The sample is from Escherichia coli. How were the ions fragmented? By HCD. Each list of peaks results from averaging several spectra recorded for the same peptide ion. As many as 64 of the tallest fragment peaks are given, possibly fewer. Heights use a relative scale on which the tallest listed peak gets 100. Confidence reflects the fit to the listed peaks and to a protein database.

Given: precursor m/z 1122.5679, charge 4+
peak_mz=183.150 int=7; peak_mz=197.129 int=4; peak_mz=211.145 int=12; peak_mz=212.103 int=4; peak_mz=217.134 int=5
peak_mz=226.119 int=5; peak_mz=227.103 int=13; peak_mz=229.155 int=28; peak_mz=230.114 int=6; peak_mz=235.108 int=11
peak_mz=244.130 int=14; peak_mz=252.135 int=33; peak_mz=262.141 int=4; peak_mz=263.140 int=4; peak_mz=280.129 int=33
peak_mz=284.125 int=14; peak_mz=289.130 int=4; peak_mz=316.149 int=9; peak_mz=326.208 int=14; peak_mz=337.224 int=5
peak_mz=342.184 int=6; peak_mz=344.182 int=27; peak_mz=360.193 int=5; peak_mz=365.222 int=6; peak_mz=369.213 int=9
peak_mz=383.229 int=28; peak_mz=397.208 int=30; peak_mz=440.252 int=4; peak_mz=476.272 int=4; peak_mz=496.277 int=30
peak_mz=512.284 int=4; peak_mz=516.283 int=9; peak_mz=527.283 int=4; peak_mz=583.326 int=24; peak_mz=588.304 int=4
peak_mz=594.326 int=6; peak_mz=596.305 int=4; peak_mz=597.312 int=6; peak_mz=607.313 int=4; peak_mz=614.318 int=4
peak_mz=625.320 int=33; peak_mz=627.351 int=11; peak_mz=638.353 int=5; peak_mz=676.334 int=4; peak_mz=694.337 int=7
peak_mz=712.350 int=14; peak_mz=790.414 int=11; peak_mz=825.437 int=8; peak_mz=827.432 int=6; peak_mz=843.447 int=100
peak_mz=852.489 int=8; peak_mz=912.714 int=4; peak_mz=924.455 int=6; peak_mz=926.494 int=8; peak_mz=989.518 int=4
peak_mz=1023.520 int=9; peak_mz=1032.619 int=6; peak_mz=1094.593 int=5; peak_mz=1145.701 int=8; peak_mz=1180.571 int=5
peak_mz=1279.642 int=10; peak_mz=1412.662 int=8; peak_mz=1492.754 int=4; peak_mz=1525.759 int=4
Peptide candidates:
#1 SDILNAVGITLDETTTREN[+0.9840]VMQLFSVLLGDNHGLDIDTLDK - low
Assignments: 244.13 y2-H2O+ | 262.14 y2+ | 316.15 b3+ | 344.18 y6-NH3++ | 476.27 y4+ | 596.31 b6-H2O+ | 614.32 b6+ | 989.52 y9+ | 1279.64 y23++ | 1412.66 y13+ | 1525.76 y14+